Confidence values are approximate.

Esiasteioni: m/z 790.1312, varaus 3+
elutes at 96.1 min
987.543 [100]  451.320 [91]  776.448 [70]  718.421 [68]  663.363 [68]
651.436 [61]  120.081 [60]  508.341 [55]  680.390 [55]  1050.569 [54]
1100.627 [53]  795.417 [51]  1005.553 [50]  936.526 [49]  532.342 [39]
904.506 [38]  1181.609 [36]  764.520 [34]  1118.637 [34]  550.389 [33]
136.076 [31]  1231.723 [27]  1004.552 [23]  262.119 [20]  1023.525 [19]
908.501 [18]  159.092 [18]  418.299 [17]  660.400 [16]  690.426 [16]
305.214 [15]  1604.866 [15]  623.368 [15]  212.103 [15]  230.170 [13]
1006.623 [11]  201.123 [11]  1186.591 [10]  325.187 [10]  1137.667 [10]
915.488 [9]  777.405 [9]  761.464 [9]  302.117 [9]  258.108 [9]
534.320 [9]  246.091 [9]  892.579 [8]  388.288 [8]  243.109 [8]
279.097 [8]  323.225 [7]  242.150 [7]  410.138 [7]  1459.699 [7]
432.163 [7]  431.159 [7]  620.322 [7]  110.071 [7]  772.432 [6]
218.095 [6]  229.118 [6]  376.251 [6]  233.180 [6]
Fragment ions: 201.12 internal TV, 218.10 internal MN-CO, 242.15 internal LQ, 243.11 internal NQ, 246.09 internal MN, 305.21 whole tag, 376.25 b1, 451.32 y1, 534.32 b3, 550.39 y2, 651.44 y3, 663.36 b4, 764.52 y4, 776.45 b5, 892.58 y5, 904.51 b6, 987.54 b7-H2O, 1005.55 b7, 1006.62 y6, 1100.63 b8-H2O, 1118.64 b8, 1137.67 y7, 1231.72 b9, 1604.87 b12
Putative peptide: (tmtpro)-ASAELQTLLMNQLTVK(tmtpro) (prob. 99%)
Modified residues: a TMTpro tag on the N-terminus and a TMTpro tag on K16 | Elemental formula: C92[13C]14H184N22[15N]4O31S | Error: +1.1 ppm | Explained intensity: 48% | Bonds covered: 14 of 15 | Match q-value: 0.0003 | From protein: Anaphase-promoting complex subunit 4 (Anapc4, A0ABK0LM14) | Position in protein: 327-342 | Organism: Rattus norvegicus

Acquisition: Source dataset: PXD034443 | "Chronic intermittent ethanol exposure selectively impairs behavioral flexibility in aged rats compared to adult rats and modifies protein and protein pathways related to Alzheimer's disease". Taxon: Rattus norvegicus. Conditions of this sample: material: hippocampus; time: young adult (8 weeks old at start); tmt mix: ethanol gavage and water gavage rats; fraction: 15. The proteins underwent trypsin digestion. For these measurements the instrument was Q Exactive HF.